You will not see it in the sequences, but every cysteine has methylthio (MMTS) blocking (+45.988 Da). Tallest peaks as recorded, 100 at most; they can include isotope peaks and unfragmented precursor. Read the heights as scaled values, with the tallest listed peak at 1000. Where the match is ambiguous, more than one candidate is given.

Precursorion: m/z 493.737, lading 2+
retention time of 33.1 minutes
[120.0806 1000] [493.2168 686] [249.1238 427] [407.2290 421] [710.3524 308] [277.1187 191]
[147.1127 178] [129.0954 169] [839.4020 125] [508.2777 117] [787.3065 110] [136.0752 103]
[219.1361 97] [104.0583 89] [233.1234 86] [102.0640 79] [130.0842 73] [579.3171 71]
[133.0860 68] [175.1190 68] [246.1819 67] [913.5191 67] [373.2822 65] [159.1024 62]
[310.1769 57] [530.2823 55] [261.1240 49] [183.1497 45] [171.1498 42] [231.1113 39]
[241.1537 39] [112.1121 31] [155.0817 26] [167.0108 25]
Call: FEMATPYK 99%
Modified residues: none
Chemical formula: C46H67N9O13S
Calculated mass: 985.4579 Da
Explained intensity: 61%
Bond coverage: 7 of 7
Assignments: 120.08 imm(F); 130.08 y1-NH3+; 136.08 imm(Y); 147.11 y1+; 249.12 a2+; 261.12 int PY; 277.12 b2+; 310.18 y2+; 407.23 y3+; 508.28 y4+; 579.32 y5+; 710.35 y6+; 839.40 y7+

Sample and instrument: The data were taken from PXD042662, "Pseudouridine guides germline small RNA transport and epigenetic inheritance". Source species: Arabidopsis thaliana. The sample: extract: anti-GFP immunoprecipitation. Digest: trypsin. The spectra were recorded on Orbitrap Exploris 480.